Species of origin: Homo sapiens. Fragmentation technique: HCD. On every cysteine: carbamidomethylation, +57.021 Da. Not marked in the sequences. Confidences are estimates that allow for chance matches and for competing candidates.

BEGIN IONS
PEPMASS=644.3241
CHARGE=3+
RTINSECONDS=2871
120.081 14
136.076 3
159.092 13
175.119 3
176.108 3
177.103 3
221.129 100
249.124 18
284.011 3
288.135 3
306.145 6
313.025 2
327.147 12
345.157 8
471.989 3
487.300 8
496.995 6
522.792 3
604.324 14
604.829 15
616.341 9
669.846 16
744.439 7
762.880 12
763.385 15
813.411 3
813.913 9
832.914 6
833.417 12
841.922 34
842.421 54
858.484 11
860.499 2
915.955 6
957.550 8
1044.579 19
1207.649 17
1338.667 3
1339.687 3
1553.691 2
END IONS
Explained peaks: 175.119 (y1); 487.300 (y4); 616.341 (y5); 744.439 (y6); 858.484 (y7); 957.550 (y8); 1044.579 (y9); 522.792 (y9(2+)); 1207.649 (y10); 604.324 (y10(2+)); 1338.667 (y11); 669.846 (y11(2+)); 762.880 (y12(2+)); 813.411 (y13(2+)); 841.922 (y14(2+)); 249.124 (b2); 306.145 (b3); 832.914 (y14-18(2+)); 833.417 (y14-17(2+)); 288.135 (b3-18); 221.129 (a2); 327.147 (int GTW-18); 345.157 (int GTW); 120.081 (imm(F)); 136.076 (imm(Y)); 159.092 (imm(W)); 604.829 (y10(2+)+i); 763.385 (y12(2+)+i); 842.421 (y14(2+)+i)
Top candidate: TFGTWMYSVNKEQLAR, 99%
Elemental formula: C87H131N23O25S
Error: +5.0 ppm
Matched intensity: 91%
Bonds covered: 12 of 15
Protein: Baculoviral IAP repeat-containing protein 8 (BIRC8, Q96P09)
Protein's organism: Homo sapiens
Order not fixed by the main ion series: T1-F2, Q13-A15